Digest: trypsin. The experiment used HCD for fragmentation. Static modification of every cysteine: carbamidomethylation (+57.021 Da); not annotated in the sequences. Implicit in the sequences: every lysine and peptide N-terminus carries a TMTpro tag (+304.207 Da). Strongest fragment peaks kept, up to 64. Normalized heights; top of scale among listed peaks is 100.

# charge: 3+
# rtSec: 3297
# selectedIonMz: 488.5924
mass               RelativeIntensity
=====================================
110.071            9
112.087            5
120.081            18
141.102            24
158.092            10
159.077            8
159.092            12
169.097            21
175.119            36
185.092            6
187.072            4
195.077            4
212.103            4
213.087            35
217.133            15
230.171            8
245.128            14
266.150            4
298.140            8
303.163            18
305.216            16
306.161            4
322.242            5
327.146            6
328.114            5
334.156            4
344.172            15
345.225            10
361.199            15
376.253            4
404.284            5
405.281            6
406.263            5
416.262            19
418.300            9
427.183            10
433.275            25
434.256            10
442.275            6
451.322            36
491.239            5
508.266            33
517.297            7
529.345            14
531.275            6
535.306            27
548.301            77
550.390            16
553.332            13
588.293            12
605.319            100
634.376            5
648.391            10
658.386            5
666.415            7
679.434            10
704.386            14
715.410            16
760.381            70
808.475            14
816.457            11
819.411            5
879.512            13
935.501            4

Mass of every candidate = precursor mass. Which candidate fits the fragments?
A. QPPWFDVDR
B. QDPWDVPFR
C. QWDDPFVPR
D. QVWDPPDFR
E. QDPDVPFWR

QDPDVPFWR, candidate E.

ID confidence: firm, 99%
Matched peaks: [(605.319, "y4"), (548.301, "b2"), (760.381, "b4"), (175.119, "y1"), (213.087, "int DP"), (508.266, "y3"), (433.275, "b1"), (120.081, "imm F"), (303.163, "y4^2+"), (305.216, "tag ion"), (344.172, "y2-NH3"), (217.133, "int PF-CO"), (361.199, "y2"), (704.386, "y5"), (245.128, "int PF"), (588.293, "y4-NH3"), (159.092, "imm W"), (427.183, "int DPDV"), (158.092, "y1-NH3"), (405.281, "a1"), (185.092, "int DP-CO"), (531.275, "b2-NH3"), (819.411, "y6"), (491.239, "y3-NH3"), (112.087, "imm R-NH3"), (328.114, "int DPD"), (306.161, "y7^3+"), (334.156, "int FW")]